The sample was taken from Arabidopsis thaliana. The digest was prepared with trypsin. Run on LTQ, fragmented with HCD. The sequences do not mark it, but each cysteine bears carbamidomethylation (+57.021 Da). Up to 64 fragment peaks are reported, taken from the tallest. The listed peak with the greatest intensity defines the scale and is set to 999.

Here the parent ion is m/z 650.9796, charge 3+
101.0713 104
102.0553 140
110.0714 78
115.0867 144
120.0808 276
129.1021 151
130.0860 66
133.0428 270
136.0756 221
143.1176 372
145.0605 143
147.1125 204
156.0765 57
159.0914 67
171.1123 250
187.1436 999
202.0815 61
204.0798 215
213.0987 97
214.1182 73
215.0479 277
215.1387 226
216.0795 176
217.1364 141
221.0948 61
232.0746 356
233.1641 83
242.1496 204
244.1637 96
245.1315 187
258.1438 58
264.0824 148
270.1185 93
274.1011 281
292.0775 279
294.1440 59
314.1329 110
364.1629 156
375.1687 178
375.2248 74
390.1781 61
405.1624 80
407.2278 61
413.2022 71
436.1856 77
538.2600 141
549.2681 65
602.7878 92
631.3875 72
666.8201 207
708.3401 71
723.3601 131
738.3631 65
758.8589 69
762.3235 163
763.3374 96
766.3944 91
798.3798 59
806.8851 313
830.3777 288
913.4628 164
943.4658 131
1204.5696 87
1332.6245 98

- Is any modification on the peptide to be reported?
  No, none to report.

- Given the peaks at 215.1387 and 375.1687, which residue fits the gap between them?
  The gap amounts to 160.0300; the matching residue is cysteine (C) with carbamidomethylation at residue mass 160.0306.

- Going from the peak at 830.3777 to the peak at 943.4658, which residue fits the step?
  Measured gap 113.0881 versus residue mass 113.0841: a match to leucine or isoleucine (L/I).

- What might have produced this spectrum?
  TICMIGAGGFIGSHLCEK
Certainty: 0.99

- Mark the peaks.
  y1 147.11, y3 436.19, y4 549.27, y7 830.38, y8 943.47, y11 1204.57, y11²⁺ 602.79, y13 1332.62, y13²⁺ 666.82, y14²⁺ 723.36, b2 215.14, b3 375.17, y1-H2O 129.10, y1-NH3 130.09, y2-H2O 258.14, a2 187.14, int(IGA) 242.15, int(ICM) 405.16, imm(E) 102.06, imm(H) 110.07, imm(F) 120.08, imm(C(cam)) 133.04

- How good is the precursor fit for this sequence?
  The m/z calculates to 650.9793, so the error is +0.4 ppm.

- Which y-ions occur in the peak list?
  y1, y3, y4, y7, y8, y11, y13 and y14.

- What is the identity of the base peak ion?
  Identity of m/z 187.1436: a2 - the first 2 residues (TI), charge 1+, minus CO.